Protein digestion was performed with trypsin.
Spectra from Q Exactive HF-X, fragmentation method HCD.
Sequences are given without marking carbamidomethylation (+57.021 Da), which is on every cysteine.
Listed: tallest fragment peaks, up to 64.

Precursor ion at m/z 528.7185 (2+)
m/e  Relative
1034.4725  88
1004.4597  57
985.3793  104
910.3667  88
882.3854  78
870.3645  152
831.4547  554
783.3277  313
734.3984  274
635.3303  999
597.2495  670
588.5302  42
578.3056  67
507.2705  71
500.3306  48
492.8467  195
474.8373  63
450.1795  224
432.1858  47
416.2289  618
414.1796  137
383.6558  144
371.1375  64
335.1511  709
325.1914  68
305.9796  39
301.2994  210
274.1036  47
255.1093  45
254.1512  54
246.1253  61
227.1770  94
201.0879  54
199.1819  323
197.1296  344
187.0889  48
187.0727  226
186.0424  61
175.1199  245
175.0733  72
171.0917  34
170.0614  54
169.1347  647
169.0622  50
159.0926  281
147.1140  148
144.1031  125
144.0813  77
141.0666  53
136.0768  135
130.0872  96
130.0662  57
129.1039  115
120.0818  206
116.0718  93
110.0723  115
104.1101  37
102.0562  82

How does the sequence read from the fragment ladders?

The precursor ion at m/z 528.7185 carries charge 2+, so its neutral mass is 1055.422 Da.

y-ion series, C-terminus onward, starting at 19.018 (water plus a proton):
y1 175.1199: +156.1021 = R
y2 335.1511: +160.0312 = C(+57.02)
y3 450.1795: +115.0284 = tentatively D
y4 597.2495: +147.0700 = F
y5 783.3277: +186.0782 = W
y6 870.3645: +87.0368 = S
y7 985.3793: +115.0148 = tentatively D
Subtract the last y ion from the whole peptide (MH+): 71.05 = A

b-ion ladder, read starting at the N-terminus, from a single proton (1.007):
b 187.0727: +186.0654 = a gap that may be W, or A + D, or E + G (this step gives no order)
b 274.1036: +87.0309 = S

From these steps alone: A[115.0148]SWF[115.0284]CR.

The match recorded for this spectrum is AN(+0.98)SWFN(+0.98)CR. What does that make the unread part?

115.0148 Da is N(+0.98), whose residues add up to 115.027.
115.0284 Da is N(+0.98), whose residues add up to 115.027.
Its calculated mass is 1055.413 Da, and the precursor gives 1055.422.

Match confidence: 99%
Labelled peaks: 175.12 is y1 | 335.15 is y2 | 450.18 is y3 | 597.25 is y4 | 783.33 is y5 | 870.36 is y6 | 985.38 is y7 | 187.07 is b2 | 274.10 is b3 | 383.66 is y5-NH3²⁺ | 169.06 is b2-H2O | 120.08 is Imm-F | 159.09 is Imm-W